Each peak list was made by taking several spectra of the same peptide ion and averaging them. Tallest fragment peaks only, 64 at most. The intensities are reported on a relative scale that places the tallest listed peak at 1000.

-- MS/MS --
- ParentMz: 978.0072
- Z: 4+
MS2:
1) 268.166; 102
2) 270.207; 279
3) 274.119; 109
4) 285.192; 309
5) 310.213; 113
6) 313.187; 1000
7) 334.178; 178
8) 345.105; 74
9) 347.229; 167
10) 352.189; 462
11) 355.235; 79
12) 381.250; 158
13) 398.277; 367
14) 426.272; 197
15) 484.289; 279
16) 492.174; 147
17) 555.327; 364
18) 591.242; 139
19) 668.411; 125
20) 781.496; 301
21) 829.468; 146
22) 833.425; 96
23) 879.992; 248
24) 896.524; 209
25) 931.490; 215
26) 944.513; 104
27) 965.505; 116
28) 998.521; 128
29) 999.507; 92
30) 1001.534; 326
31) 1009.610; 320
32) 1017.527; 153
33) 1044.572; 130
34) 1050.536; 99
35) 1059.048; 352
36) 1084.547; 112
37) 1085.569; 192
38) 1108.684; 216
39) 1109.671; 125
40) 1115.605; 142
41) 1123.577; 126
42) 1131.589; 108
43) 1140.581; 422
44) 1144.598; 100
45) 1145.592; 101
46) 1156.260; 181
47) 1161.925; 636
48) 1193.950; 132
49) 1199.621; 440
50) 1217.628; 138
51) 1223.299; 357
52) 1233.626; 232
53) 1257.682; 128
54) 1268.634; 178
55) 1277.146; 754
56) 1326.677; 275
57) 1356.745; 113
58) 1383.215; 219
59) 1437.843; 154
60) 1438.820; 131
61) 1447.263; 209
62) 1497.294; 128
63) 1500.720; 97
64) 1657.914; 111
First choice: AGIALNDN(+0.98)FVKLVSWYDNETGYSNKVLDLIAHISK
Confidence: 50%
Alternative assignments: AGIALN(+0.98)DNFVKLVSWYDNETGYSNKVLDLIAHISK - 45%
Positional isomers that this scan does not fully resolve.
Source protein: Glyceraldehyde-3-phosphate dehydrogenase A (gapA, P0A9B2)
Peak annotations under the best match: 274.119 -> SW internal | 285.192 -> a4 | 313.187 -> b4 | 345.105 -> NDN(+0.98) internal | 347.229 -> y3 | 355.235 -> GIAL internal | 398.277 -> a5 | 426.272 -> b5 | 484.289 -> y4 | 492.174 -> NDN(+0.98)F internal | 555.327 -> y5 | 668.411 -> y6 | 781.496 -> y7 | 829.468 -> y15++ | 879.992 -> y16++ | 896.524 -> y8 | 944.513 -> y17++ | 1001.534 -> y18++ | 1009.610 -> y9 | 1050.536 -> y19-NH3++ | 1059.048 -> y19++ | 1085.569 -> y28+++ | 1108.684 -> y10 | 1109.671 -> y10 isotope | 1131.589 -> y20-H2O++ | 1140.581 -> y20++ | 1144.598 -> b11 | 1145.592 -> b11 isotope | 1161.925 -> y30+++ | 1199.621 -> y31+++ | 1223.299 -> y32+++ | 1233.626 -> y21++ | 1257.682 -> b12 | 1268.634 -> y22-NH3++ | 1277.146 -> y22++ | 1326.677 -> y23++ | 1356.745 -> b13 | 1383.215 -> y24++ | 1437.843 -> y13 | 1447.263 -> y25++ | 1657.914 -> y15

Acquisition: Sample: Escherichia coli. The method of fragmentation was HCD.